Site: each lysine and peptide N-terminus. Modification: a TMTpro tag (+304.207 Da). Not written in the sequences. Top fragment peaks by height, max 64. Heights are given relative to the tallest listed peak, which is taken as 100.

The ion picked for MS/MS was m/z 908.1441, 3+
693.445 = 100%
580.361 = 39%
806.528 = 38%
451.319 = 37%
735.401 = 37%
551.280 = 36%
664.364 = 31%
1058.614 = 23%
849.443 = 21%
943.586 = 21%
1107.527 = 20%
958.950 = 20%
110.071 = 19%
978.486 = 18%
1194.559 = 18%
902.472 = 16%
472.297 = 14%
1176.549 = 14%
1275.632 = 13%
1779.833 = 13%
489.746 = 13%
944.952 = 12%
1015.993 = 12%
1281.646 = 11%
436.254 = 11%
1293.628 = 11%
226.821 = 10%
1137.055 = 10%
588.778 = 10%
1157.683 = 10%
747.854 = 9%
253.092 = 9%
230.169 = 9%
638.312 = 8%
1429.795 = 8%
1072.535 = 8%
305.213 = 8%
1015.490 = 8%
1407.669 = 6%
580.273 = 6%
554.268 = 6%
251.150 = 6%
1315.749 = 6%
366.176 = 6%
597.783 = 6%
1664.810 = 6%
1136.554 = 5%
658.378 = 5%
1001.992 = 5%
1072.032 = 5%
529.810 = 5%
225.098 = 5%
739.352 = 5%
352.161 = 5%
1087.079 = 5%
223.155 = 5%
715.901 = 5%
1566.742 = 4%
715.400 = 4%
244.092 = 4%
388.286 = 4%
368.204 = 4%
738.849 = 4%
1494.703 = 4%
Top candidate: MDIANEESVNSAVDHILEK
Posterior probability: 0.99
Not ruled out: none
Elemental formula: C104[13C]14H194N26[15N]4O40S
Theoretical neutral mass: 2721.4140 Da
Precursor mass error: -1.3 ppm
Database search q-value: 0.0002
From protein: 3-oxoacyl-[acyl-carrier-protein] reductase (B9G79_09045, A0A1Z3N8A1)
Protein positions: 63-81
Peak identities:
451.319: y1
580.361: y2
693.445: y3
806.528: y4
943.586: y5
472.297: y5²⁺
1058.614: y6
529.810: y6²⁺
1157.683: y7
1315.749: y9
658.378: y9²⁺
1429.795: y10
715.400: y10²⁺
436.254: b1
551.280: b2
664.364: b3
735.401: b4
849.443: b5
978.486: b6
1107.527: b7
1194.559: b8
1293.628: b9
1407.669: b10
1494.703: b11
1664.810: b13
1779.833: b14
958.950: b15²⁺
1015.490: b16²⁺
1072.032: b17²⁺
1136.554: b18²⁺
1176.549: b8-H2O
902.472: p-NH3³⁺
223.155: internal HI-CO
225.098: internal DH-CO
244.092: internal NE
251.150: internal HI
253.092: internal DH
352.161: internal VDH
366.176: internal DHI
110.071: immonium H
305.213: whole tag
715.901: y10²⁺ M+1
1015.993: b16²⁺ M+1
1072.535: b17²⁺ M+1
1137.055: b18²⁺ M+1

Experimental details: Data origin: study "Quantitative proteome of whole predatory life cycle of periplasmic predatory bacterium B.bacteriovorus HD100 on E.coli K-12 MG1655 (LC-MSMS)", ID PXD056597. Material from Bdellovibrio bacteriovorus HD100 was analysed. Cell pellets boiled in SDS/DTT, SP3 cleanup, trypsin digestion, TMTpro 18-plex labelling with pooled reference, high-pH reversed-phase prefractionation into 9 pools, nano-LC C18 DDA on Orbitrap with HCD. Proteins were subjected to digestion with trypsin. Instrument | Orbitrap Fusion Lumos.